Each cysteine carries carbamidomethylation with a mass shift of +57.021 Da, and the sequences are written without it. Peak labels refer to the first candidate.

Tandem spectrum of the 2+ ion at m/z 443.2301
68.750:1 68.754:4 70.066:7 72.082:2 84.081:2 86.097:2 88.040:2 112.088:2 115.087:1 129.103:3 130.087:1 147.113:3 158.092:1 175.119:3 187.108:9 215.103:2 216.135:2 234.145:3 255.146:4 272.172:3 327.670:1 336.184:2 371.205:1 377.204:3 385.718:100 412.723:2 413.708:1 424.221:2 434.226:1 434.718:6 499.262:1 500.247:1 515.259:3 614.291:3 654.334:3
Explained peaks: y1+ 175.119, y2+ 272.172, y4+ 515.259, y5++ 336.184, y6++ 385.718, b2+ 215.103, b3+ 371.205, b4+ 500.247, b5+ 614.291, y1-NH3+ 158.092, y2-NH3+ 255.146, y5-NH3+ 654.334, y5-NH3++ 327.670, y6-NH3++ 377.204, a1+ 88.040, a2+ 187.108, precursor-H2O++ 434.226, precursor-NH3++ 434.718, internal VREN 499.262, immonium P 70.066, immonium V 72.082, immonium R-NH3 112.088
Candidate: DVRENPR
Match probability: 99%
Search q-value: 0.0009
Protein match: Hypoxia up-regulated protein 1 (Hyou1, Q9JKR6)
Residues: 298-304
Residues the ladder does not order: none

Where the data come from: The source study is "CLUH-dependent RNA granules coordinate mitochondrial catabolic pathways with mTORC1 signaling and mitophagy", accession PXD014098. Taxon: Mus musculus. The study asks how the mRNA-binding protein CLUH organises mitochondrial metabolism in liver cells in response to nutrients. Label-free proteomics compared primary hepatocytes from liver-specific Cluh knockout mice and wild-type littermates, under basal glucose-rich medium and after 2 h of HBSS starvation. Sample conditions: material: primary hepatocytes; genotype: liver-specific Cluh knockout. Digestion was done with trypsin. The mass spectrometer used was Q Exactive, with HCD as the fragmentation method.